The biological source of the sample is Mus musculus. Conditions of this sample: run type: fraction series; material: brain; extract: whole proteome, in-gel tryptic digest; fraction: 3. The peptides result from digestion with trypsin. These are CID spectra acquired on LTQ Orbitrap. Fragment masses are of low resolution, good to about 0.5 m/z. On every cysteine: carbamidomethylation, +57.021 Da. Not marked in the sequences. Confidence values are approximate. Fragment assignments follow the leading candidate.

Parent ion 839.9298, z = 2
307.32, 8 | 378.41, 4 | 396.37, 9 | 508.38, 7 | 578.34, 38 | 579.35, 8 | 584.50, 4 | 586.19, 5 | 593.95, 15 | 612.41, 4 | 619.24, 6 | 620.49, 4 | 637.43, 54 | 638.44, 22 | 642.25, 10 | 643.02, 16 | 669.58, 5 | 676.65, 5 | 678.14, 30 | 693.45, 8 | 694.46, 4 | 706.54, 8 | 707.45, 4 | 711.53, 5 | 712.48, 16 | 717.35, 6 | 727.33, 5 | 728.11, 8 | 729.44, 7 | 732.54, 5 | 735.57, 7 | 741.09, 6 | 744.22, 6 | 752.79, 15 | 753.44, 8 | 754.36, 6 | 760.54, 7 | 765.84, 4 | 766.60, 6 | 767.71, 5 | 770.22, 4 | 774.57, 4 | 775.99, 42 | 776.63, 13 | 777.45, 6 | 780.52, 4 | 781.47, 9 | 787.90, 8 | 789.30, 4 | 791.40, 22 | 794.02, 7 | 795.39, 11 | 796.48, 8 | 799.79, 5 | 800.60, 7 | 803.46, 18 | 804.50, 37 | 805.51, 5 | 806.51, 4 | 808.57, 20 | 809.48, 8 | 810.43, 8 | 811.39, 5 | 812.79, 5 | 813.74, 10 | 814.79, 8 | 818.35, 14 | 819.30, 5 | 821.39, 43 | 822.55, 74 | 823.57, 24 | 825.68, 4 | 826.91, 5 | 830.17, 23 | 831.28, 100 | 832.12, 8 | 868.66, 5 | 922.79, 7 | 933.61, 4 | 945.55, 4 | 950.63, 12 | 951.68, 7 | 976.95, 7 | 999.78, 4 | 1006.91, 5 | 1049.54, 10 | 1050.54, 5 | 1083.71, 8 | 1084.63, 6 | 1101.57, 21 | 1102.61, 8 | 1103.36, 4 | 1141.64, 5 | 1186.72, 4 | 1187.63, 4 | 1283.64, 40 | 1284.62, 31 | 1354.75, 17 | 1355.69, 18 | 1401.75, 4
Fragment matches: 578.34 -> y5 | 693.45 -> y6 +D | 822.55 -> y7 +E | 950.63 -> y8 +Q | 1049.54 -> y9 +V | 593.95 -> y10^2 +H | 1283.64 -> y11 +P | 642.25 -> y11^2 | 1354.75 -> y12 +A | 678.14 -> y12^2 | 775.99 -> y14^2 +PV | 396.37 -> b4 | 729.44 -> b7 +PHV | 1101.57 -> b10 +QED | 307.32 -> b3-18 | 612.41 -> b6-18 | 711.53 -> b7-18 | 712.48 -> b7-17 | 831.28 -> prec-18^2 | 579.35 -> y5 iso1 | 694.46 -> y6 iso1 | 823.57 -> y7 iso1 | 951.68 -> y8 iso1 | 1050.54 -> y9 iso1 | 1102.61 -> b10 iso1 | 1284.62 -> y11 iso1 | 1355.69 -> y12 iso1
Peptide candidates:
1. KPVAPHVQEDSSTQR	99%
Chemical formula: C70H115N23O25
Bond coverage: 9 of 14
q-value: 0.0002
Precursor neutral mass: 1677.845 Da
Order taken from the database: P2-V3, S11-R15